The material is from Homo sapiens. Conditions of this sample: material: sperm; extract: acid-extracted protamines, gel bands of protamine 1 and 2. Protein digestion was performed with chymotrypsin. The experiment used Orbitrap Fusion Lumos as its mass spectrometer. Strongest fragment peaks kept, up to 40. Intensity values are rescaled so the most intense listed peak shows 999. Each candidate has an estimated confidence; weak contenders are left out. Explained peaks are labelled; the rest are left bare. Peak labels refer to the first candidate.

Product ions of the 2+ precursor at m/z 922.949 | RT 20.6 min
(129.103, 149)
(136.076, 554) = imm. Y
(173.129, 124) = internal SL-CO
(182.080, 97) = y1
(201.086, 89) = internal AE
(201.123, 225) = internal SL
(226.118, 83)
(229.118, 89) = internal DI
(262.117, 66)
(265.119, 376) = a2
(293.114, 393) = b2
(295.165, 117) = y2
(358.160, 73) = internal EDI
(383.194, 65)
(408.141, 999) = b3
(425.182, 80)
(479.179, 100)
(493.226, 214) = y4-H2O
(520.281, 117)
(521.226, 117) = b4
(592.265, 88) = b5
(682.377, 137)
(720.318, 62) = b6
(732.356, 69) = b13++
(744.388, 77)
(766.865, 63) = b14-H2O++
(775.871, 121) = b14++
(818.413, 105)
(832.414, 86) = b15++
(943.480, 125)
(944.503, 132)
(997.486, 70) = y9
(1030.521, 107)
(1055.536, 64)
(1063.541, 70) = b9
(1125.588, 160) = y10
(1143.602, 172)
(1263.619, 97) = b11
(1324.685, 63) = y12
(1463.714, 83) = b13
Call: YEDIAQKSKAEAESLY
Reliability: 99%
Modified residues: none
Molecular formula: C81H125N19O30
Intensity explained: 74%
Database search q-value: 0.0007
From protein: Keratin, type II cytoskeletal 1 (KRT1, P04264)
Protein positions: 358-373
Taxon: Homo sapiens
Termini: one end was not made by the enzyme
Order not fixed by the main ion series: Y1-E2, S8-K9, A10-E11, A12-E13